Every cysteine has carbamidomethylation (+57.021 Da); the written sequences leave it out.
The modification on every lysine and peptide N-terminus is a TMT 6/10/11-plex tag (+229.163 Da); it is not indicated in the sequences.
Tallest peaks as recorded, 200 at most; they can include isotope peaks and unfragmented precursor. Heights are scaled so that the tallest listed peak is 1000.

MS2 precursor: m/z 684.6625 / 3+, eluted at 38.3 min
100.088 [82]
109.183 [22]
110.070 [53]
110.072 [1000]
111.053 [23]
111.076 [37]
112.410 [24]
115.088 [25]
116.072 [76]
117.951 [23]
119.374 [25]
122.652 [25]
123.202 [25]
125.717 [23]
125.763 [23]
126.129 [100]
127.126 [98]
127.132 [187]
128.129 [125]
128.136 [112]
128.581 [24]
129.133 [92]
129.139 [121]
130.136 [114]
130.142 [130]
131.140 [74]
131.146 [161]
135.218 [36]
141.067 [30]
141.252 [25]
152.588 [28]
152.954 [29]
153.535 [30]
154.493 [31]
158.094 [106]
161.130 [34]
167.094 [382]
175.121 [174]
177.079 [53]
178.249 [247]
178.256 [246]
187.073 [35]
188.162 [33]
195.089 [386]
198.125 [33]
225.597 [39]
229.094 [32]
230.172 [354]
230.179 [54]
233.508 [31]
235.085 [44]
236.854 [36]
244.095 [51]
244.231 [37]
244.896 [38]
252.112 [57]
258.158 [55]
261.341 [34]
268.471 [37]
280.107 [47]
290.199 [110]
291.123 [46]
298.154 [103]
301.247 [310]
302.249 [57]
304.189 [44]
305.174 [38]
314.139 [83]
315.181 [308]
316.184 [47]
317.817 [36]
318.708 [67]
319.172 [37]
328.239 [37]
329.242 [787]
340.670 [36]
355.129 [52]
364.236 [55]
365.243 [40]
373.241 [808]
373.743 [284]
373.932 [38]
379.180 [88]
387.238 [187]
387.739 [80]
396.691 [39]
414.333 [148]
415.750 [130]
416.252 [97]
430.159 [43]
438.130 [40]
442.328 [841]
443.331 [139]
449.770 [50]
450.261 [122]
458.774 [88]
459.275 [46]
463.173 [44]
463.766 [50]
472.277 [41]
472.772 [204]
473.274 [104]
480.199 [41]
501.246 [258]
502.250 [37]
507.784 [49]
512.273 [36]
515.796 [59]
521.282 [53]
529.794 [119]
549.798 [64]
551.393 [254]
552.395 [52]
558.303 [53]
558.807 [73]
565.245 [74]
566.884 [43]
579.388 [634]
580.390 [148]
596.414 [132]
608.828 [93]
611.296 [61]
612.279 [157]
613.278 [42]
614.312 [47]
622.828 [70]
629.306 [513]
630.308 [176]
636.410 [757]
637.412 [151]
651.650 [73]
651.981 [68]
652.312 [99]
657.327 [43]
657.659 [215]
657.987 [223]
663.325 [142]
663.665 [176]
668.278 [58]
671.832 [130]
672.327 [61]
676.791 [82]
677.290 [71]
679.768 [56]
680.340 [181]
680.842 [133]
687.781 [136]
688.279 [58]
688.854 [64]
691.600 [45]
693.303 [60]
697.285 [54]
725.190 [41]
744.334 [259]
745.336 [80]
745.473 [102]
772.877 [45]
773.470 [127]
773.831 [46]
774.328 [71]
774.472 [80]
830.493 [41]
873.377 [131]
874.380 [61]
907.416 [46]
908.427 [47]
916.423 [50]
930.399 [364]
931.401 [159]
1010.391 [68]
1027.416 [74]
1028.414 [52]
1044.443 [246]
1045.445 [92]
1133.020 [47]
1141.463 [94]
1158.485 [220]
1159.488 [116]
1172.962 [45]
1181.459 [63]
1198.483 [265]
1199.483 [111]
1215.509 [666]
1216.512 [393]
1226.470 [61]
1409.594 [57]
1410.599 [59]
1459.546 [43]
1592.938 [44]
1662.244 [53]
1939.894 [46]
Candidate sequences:
#1 VIHGHGNNGEDQGEGM[+15.9949]R, 0.99
Modifications: oxidation on M16; Chemical formula: C79[13C]4H131N28[15N]O30S; Precursor mass error: +10.5 ppm; Intensity explained: 67%; Backbone bonds with an ion: 15 of 16; Observed mass: 2050.966 Da; Stretches of unproven order: G15-M16
Peak assignments: 175.121 is y1, 379.180 is y3, 565.245 is y5, 693.303 is y6, 329.242 is b1, 442.328 is b2, 579.388 is b3, 290.199 is b3++, 636.410 is b4, 318.708 is b4++, 773.470 is b5, 387.238 is b5++, 830.493 is b6, 415.750 is b6++, 472.772 is b7++, 529.794 is b8++, 558.303 is b9++, 622.828 is b10++, 680.340 is b11++, 772.877 is b13++, 158.094 is y1-NH3, 258.158 is y2-CH4SO, 315.181 is y3-CH4SO, 501.246 is y5-CH4SO, 629.306 is y6-CH4SO, 744.334 is y7-CH4SO, 873.377 is y8-CH4SO, 930.399 is y9-CH4SO, 1044.443 is y10-CH4SO, 1158.485 is y11-CH4SO, 1215.509 is y12-CH4SO, 1409.594 is y14-CH4SO, 463.766 is b7-H2O++, 521.282 is b8-NH3++, 614.312 is b10-NH3++, 671.832 is b11-NH3++, 301.247 is a1, 414.333 is a2, 551.393 is a3, 745.473 is a5, 663.325 is parent-CH4SO+++, 167.094 is int HG-CO, 187.073 is int GE, 195.089 is int HG, 229.094 is int NN, 244.095 is int DQ, 252.112 is int GHG, 430.159 is int GEDQ, 110.072 is imm H, 230.172 is tag ion, 126.129 is reporter, 127.126 is reporter, 127.132 is reporter, 128.129 is reporter, 128.136 is reporter, 129.133 is reporter, 129.139 is reporter, 130.136 is reporter, 130.142 is reporter, 131.140 is reporter, 131.146 is reporter, 111.076 is imm H 13C, 302.249 is a1 13C, 316.184 is y3-CH4SO 13C, 387.739 is b5++ 13C, 416.252 is b6++ 13C, 443.331 is b2 13C, 473.274 is b7++ 13C, 502.250 is y5-CH4SO 13C, 552.395 is a3 13C, 558.807 is b9++ 13C, 580.390 is b3 13C, 630.308 is y6-CH4SO 13C, 637.412 is b4 13C, 663.665 is parent-CH4SO+++ 13C, 680.842 is b11++ 13C, 745.336 is y7-CH4SO 13C, 774.472 is b5 13C, 874.380 is y8-CH4SO 13C, 931.401 is y9-CH4SO 13C, 1045.445 is y10-CH4SO 13C, 1159.488 is y11-CH4SO 13C, 1216.512 is y12-CH4SO 13C, 1410.599 is y14-CH4SO 13C

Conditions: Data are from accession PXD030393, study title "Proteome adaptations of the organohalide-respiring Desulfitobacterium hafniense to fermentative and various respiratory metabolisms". The sample material stems from Desulfitobacterium hafniense DCB-2. Desulfitobacterium hafniense strain DCB-2 was grown in six conditions (pyruvate fermentation and five respiratory combinations of electron donors: pyruvate, lactate, H2; and acceptors: fumarate, the organohalide 3-chloro-4-hydroxyphenylacetate) to identify proteins linked to each energy metabolism. Triplicate cultures (18 samples) were split over two TMT10plex sets with a pooled bridge channel, each set fractionated into 12 OFF-Gel fractions. Sample conditions: strain: DCB-2; material: cells; extract: OFF-Gel peptide fraction; fraction: 05. The protein sample was treated with trypsin for digestion. Instrument and fragmentation method: Orbitrap Fusion Lumos, HCD.